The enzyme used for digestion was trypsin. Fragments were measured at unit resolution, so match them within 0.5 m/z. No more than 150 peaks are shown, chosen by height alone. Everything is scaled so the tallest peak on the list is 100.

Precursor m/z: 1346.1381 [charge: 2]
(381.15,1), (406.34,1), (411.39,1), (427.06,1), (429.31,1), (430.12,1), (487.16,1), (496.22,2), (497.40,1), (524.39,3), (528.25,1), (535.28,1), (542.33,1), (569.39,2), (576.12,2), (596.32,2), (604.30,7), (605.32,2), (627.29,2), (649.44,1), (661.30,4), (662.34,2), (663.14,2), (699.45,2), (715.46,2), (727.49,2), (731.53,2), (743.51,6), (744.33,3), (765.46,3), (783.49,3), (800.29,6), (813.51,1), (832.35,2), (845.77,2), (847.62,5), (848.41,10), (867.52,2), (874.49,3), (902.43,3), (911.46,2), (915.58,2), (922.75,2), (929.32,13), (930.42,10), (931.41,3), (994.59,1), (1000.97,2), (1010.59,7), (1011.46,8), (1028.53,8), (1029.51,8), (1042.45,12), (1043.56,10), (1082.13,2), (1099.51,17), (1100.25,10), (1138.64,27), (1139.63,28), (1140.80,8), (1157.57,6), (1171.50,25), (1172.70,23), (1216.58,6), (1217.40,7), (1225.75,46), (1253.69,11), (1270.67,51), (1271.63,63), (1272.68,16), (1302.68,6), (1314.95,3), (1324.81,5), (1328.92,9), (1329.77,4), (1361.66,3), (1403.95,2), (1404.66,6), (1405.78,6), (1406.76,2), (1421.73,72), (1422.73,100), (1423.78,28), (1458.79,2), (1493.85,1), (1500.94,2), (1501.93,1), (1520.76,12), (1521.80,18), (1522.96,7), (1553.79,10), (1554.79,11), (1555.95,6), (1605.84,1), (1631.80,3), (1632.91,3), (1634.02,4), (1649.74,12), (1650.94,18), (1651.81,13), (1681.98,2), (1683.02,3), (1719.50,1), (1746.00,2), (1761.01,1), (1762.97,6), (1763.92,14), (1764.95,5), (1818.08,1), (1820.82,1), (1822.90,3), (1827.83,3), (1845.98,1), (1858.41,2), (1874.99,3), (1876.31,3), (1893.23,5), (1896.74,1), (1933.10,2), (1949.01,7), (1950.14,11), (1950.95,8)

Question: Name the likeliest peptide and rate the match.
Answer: IEHDTFGEIEVPADKYWGAQTER (99%)

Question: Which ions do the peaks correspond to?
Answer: 604.30 is y5, 605.32 is y5 isotope, 661.30 is y6, 662.34 is y6 isotope, 715.46 is a6, 743.51 is b6, 744.33 is b6 isotope, 800.29 is b7, 847.62 is y7, 911.46 is b8-H2O, 929.32 is b8, 930.42 is b8 isotope, 1010.59 is y8, 1042.45 is b9, 1099.51 is y19++, 1138.64 is y9, 1171.50 is b10, 1253.69 is y10, 1270.67 is b11, 1324.81 is y11, 1404.66 is y12-NH3, 1405.78 is y12-NH3 isotope, 1421.73 is y12, 1520.76 is y13, 1553.79 is b14, 1554.79 is b14 isotope, 1631.80 is y14-H2O, 1632.91 is y14-NH3, 1649.74 is y14, 1762.97 is y15, 1827.83 is b16-NH3, 1874.99 is y16-NH3, 1949.01 is y17

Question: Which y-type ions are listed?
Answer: y5, y6, y7, y8, y9, y10, y11, y12, y13, y14, y15, y17 and y19.

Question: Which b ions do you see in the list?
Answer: b6, b7, b8, b9, b10, b11 and b14.

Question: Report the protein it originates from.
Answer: Fumarate hydratase class II (fumC, P64172), residues 5 to 27.